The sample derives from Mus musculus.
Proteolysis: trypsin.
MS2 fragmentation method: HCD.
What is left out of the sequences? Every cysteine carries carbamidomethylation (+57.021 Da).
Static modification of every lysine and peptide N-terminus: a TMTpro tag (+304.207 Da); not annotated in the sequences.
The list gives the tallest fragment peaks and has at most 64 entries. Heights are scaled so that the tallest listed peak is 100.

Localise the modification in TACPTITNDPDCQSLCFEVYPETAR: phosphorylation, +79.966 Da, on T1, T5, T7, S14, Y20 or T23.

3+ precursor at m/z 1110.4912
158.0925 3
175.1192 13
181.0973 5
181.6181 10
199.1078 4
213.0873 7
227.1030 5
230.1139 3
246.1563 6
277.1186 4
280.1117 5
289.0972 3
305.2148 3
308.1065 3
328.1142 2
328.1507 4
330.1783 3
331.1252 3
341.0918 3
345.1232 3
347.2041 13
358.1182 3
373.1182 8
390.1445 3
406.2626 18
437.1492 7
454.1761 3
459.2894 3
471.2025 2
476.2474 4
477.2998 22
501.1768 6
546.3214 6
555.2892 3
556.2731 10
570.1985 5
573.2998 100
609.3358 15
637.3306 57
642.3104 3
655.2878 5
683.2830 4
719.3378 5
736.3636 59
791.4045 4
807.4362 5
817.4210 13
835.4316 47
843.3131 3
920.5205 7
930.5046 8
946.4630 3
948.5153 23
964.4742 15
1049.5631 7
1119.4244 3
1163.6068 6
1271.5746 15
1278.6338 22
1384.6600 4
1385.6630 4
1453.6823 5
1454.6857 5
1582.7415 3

y_6+ at 736.3636, y_8+ at 964.4742 and y_10+ at 1271.5746 can be matched with the modification on S14, but not with it on Y20. Judged by b_7+ at 1049.5631, b_8+ at 1163.6068 and b_9+ at 1278.6338, the fit is to S14 and not to T7. S14, not T5, is consistent with b_6+ at 948.5153, b_7+ at 1049.5631 and b_9+ at 1278.6338. The location is S14: TACPTITNDPDCQS(+79.97)LCFEVYPETAR.

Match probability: 0.99
Labelled peaks:
y_1-NH3+	158.0925
y_1+	175.1192
internal PT-H2O	181.0973
internal PT	199.1078
internal DP	213.0873
internal PE	227.1030
y_4-NH3++	230.1139
y_2+	246.1563
internal FE	277.1186
internal CF-CO	280.1117
internal CQ	289.0972
intact tag	305.2148
internal CF	308.1065
internal DPD	328.1142
internal PET	328.1507
y_3-NH3+	330.1783
internal TND	331.1252
y_3+	347.2041
internal PDC	373.1182
b_1+	406.2626
internal CFE	437.1492
b_2-H2O+	459.2894
y_4+	476.2474
b_2+	477.2998
internal PDCQ	501.1768
y_5-H2O+	555.2892
y_9++	556.2731
y_5+	573.2998
a_3+	609.3358
b_3+	637.3306
internal PTITND	642.3104
y_6-NH3+	719.3378
y_6+	736.3636
a_5+	807.4362
b_5-H2O+	817.4210
b_5+	835.4316
a_6+	920.5205
b_6-H2O+	930.5046
y_8-H2O+	946.4630
b_6+	948.5153
y_8+	964.4742
b_7+	1049.5631
b_8+	1163.6068
y_10+	1271.5746
b_9+	1278.6338
y_11+	1384.6600
y_11+ iso1	1385.6630
y_12-H3PO4+	1453.6823
y_12-H3PO4+ iso1	1454.6857